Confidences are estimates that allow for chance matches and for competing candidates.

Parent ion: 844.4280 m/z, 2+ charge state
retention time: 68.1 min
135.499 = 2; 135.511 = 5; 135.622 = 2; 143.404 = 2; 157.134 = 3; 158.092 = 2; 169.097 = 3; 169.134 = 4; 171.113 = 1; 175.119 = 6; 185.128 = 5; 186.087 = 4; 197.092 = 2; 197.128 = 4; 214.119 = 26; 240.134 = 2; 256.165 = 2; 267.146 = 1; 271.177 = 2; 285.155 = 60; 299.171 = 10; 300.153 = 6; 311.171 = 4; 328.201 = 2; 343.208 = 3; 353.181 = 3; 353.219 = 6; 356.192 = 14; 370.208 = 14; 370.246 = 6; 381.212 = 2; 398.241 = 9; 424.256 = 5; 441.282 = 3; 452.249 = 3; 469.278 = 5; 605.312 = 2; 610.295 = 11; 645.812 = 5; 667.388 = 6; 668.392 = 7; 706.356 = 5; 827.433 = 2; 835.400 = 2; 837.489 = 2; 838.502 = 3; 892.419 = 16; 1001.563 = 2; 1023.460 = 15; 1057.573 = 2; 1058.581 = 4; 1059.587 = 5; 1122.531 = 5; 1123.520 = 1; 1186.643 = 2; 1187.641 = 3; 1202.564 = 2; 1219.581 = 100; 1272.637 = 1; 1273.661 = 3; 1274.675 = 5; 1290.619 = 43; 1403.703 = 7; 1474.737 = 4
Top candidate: VNAIAPVMGETGMLER (0.99)
Theoretical neutral mass: 1686.8433 Da
Precursor error: -1.1 ppm
Share of listed intensity explained: 78%
Bond coverage: 11 of 15
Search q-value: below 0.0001
Neutral mass: 1686.841 Da
Peak identities:
y1-NH3	158.092
internal-AP	169.097
internal-PV-CO	169.134
y1	175.119
internal-NA	186.087
b2-NH3	197.092
internal-PV	197.128
b2	214.119
internal-AIA	256.165
b3-H2O	267.146
b3	285.155
internal-NAI	299.171
internal-AIAP	353.219
internal-NAIA	370.208
a4	370.246
b4-NH3	381.212
b4	398.241
a5	441.282
b5-NH3	452.249
b5	469.278
y5	605.312
y11(2+)	610.295
y12(2+)	645.812
y6	706.356
y7	835.400
y8	892.419
y9	1023.460
y10	1122.531
y11-NH3	1202.564
y11	1219.581
y12	1290.619
y13	1403.703
y14	1474.737
Further peaks fit a co-eluting peptide: IADLSQGYGLPLNPAR (2+, m/z 842.96): b2 185.128, b3 300.153, y3 343.208, y6 667.388, y8 837.489, y10 1057.573

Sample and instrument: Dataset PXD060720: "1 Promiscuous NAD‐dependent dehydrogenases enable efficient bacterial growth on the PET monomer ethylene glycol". The material is from Paracoccus denitrificans SD1. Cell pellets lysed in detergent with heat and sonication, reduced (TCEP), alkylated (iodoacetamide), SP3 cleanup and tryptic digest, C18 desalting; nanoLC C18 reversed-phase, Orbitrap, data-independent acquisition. Conditions of this sample: material: cells. The protein sample was treated with trypsin for digestion. Instrument and fragmentation method: Orbitrap Exploris 480, HCD.